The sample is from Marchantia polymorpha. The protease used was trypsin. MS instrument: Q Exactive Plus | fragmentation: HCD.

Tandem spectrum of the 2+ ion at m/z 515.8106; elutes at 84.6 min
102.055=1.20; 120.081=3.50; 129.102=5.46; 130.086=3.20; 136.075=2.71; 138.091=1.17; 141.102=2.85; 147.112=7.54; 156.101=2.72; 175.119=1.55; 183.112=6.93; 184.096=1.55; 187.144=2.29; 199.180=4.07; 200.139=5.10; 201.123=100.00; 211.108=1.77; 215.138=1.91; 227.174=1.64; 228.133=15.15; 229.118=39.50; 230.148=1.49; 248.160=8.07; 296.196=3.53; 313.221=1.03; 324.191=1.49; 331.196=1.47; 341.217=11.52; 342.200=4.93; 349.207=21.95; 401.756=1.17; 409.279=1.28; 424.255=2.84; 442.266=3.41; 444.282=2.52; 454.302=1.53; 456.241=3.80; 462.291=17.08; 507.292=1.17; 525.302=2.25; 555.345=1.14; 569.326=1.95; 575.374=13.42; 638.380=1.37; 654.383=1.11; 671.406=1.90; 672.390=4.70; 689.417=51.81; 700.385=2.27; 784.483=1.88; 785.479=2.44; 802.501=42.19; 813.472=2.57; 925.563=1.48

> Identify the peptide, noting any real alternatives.
DLINILTTK (99%)

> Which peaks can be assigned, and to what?
  129.102 y1-H2O
  130.086 y1-NH3
  147.112 y1
  187.144 LT-CO internal
  199.180 LI-CO internal
  200.139 IN-CO internal
  201.123 a2
  211.108 b2-H2O
  215.138 LT internal
  227.174 LI internal
  228.133 IN internal
  229.118 b2
  230.148 y2-H2O
  248.160 y2
  324.191 b3-H2O
  331.196 y3-H2O
  341.217 LIN internal
  342.200 b3
  349.207 y3
  401.756 y7^2+
  442.266 NILT internal
  444.282 y4-H2O
  454.302 LINI internal
  456.241 b4
  462.291 y4
  507.292 p-NH3^2+
  569.326 b5
  575.374 y5
  671.406 y6-H2O
  672.390 y6-NH3
  689.417 y6
  784.483 y7-H2O
  785.479 y7-NH3
  802.501 y7

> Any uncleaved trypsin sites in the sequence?
None present.